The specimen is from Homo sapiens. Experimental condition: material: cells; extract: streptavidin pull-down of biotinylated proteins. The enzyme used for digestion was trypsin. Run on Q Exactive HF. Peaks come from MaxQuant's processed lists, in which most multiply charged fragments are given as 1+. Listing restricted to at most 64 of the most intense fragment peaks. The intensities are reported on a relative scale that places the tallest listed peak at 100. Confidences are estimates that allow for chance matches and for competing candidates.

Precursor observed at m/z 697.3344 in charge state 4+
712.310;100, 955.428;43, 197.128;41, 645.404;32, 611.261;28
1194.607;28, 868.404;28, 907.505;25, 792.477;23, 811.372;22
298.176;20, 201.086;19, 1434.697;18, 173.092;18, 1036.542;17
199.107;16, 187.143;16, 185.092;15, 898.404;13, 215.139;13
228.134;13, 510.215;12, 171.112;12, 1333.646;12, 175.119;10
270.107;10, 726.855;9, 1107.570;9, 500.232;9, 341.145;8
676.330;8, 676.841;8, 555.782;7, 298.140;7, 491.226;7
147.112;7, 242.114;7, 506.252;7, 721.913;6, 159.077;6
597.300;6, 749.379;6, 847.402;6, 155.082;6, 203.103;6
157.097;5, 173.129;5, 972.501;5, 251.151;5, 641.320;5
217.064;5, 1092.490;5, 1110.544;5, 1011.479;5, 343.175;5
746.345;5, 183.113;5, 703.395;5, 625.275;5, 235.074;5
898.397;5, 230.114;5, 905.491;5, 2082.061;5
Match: LTTPTYGDLNHLVSATM[+15.9949]SGVTTC[+119.0041]LR, tentative, 40%
Observed mass: 2785.308 Da
Fragment assignments: 155.082 = internal AT-H2O, 157.097 = internal GV, 159.077 = internal SA, 171.112 = internal TP-CO, 173.092 = internal AT, 175.119 = y1, 185.092 = internal TT-H2O, 187.143 = a2, 197.128 = b2-H2O, 199.107 = internal TP, 203.103 = internal TT, 215.139 = b2, 217.064 = internal M[+15.9949]S-H2O, 228.134 = internal LN, 235.074 = internal M[+15.9949]S, 251.151 = internal HL, 298.176 = b3-H2O, 510.215 = y3, 611.261 = y4, 712.310 = y5, 811.372 = y6, 847.402 = y15-NH3 2+, 868.404 = y7, 955.428 = y8